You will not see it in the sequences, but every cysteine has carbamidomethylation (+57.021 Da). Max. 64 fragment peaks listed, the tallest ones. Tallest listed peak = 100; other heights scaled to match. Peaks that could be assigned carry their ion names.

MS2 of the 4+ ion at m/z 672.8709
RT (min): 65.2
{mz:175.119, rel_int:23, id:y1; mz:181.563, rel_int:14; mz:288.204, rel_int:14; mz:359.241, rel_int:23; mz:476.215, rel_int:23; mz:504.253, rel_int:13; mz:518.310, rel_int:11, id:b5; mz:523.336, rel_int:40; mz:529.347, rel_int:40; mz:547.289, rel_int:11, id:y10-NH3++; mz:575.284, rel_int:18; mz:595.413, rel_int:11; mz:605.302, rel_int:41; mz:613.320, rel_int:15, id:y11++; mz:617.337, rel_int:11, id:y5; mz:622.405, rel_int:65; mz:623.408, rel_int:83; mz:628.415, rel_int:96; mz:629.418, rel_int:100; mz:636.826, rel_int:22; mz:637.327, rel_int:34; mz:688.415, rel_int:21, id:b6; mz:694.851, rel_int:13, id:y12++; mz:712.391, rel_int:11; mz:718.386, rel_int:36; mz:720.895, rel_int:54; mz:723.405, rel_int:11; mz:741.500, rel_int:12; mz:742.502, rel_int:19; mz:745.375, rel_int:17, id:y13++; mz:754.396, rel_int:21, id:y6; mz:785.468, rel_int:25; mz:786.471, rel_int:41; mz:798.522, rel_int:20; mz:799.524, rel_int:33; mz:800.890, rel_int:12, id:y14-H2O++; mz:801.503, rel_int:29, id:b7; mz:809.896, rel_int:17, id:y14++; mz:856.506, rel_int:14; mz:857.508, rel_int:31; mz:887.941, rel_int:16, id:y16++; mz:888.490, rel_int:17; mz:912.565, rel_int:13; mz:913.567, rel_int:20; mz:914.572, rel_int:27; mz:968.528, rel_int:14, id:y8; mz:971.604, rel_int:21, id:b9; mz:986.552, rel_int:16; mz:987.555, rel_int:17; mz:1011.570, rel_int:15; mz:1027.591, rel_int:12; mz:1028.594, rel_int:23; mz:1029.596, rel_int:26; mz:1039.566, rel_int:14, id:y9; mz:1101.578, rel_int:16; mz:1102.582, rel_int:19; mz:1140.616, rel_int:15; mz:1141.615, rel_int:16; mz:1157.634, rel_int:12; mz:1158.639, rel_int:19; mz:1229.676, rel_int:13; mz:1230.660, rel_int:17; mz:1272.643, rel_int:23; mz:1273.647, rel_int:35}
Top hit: VAPHIK[Acetyl]IIGVETYDAATLHNSLQR, very strong
Formula: C120H194N34O36; Monoisotopic mass: 2687.4395 Da; Matched intensity: 17%; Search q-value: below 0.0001; Source protein: Threonine dehydratase, mitochondrial (ILV1, P00927); Protein's organism: Saccharomyces cerevisiae; Order not shown by the fragments: V1-I5, D14-A15, T17-L18, N20-Q23

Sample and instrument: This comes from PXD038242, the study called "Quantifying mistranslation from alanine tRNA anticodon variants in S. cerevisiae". Biological source: Saccharomyces cerevisiae. The digestion used trypsin. Mass spectrometer: Orbitrap Eclipse. Fragmentation method: HCD.